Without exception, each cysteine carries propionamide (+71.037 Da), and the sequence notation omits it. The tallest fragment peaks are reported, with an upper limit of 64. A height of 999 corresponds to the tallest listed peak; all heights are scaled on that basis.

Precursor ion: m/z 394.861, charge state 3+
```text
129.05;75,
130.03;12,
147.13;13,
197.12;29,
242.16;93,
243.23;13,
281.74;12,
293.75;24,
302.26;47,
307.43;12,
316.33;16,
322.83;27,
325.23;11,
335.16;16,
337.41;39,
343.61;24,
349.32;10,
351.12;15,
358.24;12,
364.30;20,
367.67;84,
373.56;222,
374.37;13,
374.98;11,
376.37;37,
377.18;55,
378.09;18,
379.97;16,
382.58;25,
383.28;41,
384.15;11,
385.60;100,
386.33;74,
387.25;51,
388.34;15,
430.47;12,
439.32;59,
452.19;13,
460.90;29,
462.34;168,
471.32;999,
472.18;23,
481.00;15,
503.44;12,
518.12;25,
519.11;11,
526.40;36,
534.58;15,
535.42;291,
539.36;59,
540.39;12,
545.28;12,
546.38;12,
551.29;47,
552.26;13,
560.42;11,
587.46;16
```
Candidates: {"IKPASM(ox)M(ox)GGMK": "about even, 60%", "IKPASM(ox)MGGM(ox)K": "less likely, 35%"}
The fragments leave the site open.
Measured neutral mass: 1181.561 Da
What each peak is (best match): y1-H2O (129.05), b2 (242.16), b6 2+ (322.83), y6 2+ (343.61), y9-H2O 2+ (462.34), y9 2+ (471.32), y10 2+ (535.42), y5 (539.36), y5 M+1 (540.39)

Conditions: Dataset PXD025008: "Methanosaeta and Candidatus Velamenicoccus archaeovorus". Recorded for this sample: run type: fraction series; organism: Methanosaeta and Candidatus Velamenicoccus archaeovorus (enrichment culture); material: cells; medium: methanogenic medium with limonene as carbon source; extract: 10 000 S pellet (10kS cells); fraction: gel slice 10. Digestion of the proteins employed trypsin. The instrument in this experiment was LTQ Orbitrap Velos; ions were fragmented by CID. Fragment masses are of low resolution, good to about 0.5 m/z.